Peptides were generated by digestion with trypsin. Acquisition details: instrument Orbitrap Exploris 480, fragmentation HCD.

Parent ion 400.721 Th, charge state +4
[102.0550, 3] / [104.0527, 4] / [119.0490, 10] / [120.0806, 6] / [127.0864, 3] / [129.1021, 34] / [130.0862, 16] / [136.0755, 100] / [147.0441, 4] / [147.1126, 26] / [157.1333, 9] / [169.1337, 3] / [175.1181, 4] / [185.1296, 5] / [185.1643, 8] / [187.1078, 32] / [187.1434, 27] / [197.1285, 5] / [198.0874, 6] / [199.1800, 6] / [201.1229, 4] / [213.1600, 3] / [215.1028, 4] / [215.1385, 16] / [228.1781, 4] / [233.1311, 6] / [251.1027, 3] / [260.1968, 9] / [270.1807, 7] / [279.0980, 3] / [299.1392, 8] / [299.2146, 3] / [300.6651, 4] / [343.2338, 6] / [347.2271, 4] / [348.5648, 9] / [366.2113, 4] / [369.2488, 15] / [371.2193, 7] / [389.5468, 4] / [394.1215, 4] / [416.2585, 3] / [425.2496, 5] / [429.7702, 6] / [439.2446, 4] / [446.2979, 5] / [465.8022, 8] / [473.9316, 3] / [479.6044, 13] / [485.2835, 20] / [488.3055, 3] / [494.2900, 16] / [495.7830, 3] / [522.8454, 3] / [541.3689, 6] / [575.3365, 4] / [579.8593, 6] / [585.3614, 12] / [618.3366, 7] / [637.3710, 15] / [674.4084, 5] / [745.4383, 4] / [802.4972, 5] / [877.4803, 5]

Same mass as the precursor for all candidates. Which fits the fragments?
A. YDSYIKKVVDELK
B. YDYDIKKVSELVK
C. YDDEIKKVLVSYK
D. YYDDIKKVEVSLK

YYDDIKKVEVSLK, labeled D.

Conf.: almost certain, 99%
Matched peaks: 136.0755 = imm(Y) | 129.1021 = y1-18 | 187.1078 = internal-VS | 147.1126 = y1 | 215.1385 = y4-17^2+ | 130.0862 = y1-17 | 637.3710 = y11^2+ | 479.6044 = y12^3+ | 260.1968 = y2 | 348.5648 = y9^3+ | 465.8022 = y8^2+ | 299.1392 = a2 | 579.8593 = y10^2+ | 802.4972 = y7 | 446.2979 = y4 | 674.4084 = y6 | 425.2496 = y11^3+ | 347.2271 = y3 | 201.1229 = internal-SL | 575.3365 = y5 | 394.1215 = internal-YDD | 279.0980 = internal-YD | 102.0550 = imm(E) | 251.1027 = internal-YD-28